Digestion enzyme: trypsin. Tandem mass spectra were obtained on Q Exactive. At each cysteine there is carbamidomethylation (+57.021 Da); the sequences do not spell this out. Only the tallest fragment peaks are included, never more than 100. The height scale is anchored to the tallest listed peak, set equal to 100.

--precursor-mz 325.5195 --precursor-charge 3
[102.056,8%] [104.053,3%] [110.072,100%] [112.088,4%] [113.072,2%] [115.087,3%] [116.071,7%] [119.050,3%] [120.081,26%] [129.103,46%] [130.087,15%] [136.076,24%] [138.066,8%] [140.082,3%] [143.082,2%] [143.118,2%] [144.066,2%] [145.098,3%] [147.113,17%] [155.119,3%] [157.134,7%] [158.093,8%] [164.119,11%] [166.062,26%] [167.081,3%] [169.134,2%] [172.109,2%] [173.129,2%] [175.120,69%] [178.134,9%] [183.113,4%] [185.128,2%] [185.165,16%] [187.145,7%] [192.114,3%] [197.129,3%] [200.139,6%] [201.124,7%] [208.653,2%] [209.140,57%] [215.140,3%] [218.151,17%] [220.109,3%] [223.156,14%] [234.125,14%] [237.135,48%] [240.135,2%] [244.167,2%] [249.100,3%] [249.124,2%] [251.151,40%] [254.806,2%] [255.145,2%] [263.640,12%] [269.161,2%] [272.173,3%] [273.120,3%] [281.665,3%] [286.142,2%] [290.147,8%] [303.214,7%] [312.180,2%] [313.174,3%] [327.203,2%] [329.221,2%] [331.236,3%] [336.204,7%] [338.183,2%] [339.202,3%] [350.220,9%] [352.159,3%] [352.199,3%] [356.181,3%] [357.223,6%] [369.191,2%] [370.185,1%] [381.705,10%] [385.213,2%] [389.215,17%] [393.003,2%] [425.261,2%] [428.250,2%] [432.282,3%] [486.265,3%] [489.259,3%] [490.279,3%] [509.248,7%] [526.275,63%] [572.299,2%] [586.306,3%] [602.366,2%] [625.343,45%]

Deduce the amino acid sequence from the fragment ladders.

The precursor ion (m/z 325.5195, charge 3+) has a neutral mass of 973.537 Da.

The y series goes from the C-terminus, and its starting value is water plus a proton (19.018):
y1 175.120: +156.102 = R
y2 290.147: +115.027 = D
y3 389.215: +99.068 = V
y4 526.275: +137.060 = H
y5 625.343: +99.068 = V
What is left from the last y ion to MH+: 349.20 = a gap (residues unknown)

What the steps support is <gap 349.20>VHVDR; they leave the rest open.

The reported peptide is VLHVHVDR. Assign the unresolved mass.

- VLH: calculated 349.211, observed 349.20
Whole peptide: calculated 973.546 Da, measured 973.537.

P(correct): 0.90
Identified fragments: 110.072: imm H | 112.088: imm R-NH3 | 158.093: y1-NH3+ | 175.120: y1+ | 185.165: a2+ | 254.806: y6+++ | 263.640: y4++ | 273.120: y2-NH3+ | 290.147: y2+ | 313.174: y5++ | 336.204: internal VHV | 350.220: b3+ | 381.705: y6++ | 389.215: y3+ | 509.248: y4-NH3+ | 526.275: y4+ | 625.343: y5+